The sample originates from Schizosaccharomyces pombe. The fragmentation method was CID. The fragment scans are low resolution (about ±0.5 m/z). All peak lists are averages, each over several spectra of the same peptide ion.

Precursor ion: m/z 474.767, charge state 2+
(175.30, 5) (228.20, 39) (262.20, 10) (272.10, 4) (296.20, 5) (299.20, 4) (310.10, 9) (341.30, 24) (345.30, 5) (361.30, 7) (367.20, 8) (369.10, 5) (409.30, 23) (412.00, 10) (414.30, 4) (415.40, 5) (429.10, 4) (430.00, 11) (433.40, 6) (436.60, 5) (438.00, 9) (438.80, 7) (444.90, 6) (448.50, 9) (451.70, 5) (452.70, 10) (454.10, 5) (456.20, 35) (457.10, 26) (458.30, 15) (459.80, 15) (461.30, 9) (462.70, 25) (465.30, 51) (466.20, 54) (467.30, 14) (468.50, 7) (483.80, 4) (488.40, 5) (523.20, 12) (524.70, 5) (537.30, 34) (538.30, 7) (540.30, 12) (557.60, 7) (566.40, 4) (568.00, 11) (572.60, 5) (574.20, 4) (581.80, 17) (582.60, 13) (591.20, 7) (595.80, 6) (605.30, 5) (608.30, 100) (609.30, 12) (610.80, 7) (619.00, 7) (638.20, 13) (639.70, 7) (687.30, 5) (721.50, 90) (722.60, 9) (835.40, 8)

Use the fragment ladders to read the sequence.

Precursor: m/z 474.767; charge: 2+; neutral mass: 947.519 Da.

y ions in order from the C-terminus, measured from water plus a proton (19.018):
y1 175.30: +156.28 = R
y2 262.20: +86.90 = S
y3 409.30: +147.10 = F
y4 537.30: +128.00 = K/Q
y5 608.30: +71.00 = A
y6 721.50: +113.20 = L/I
y7 835.40: +113.90 = N
Gap from the last y ion to MH+: 113.13 = L/I

b ladder as read from the N-terminus, with a proton (1.007) as the base:
b2 228.20: +227.19 = maybe A + R, or K/Q + V, or L/I + N; order not shown
b3 341.30: +113.10 = L/I
b5 540.30: +199.00 = maybe A + K/Q; order not shown
Mass difference, last b ion to MH+ minus H2O: 390.22 = a gap (residues unknown)

Result: INIAQFSR, 947.519 Da (calculated). The steps do not tell L from I or K from Q, so the letters chosen there are not shown by the ladders.

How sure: confident
Peaks accounted for:
175.30,y1
228.20,b2
262.20,y2
341.30,b3
361.30,y6(2+)
409.30,y3
466.20,prec-H2O(2+)
537.30,y4
538.30,y4 13C
540.30,b5
608.30,y5
609.30,y5 13C
721.50,y6
722.60,y6 13C
835.40,y7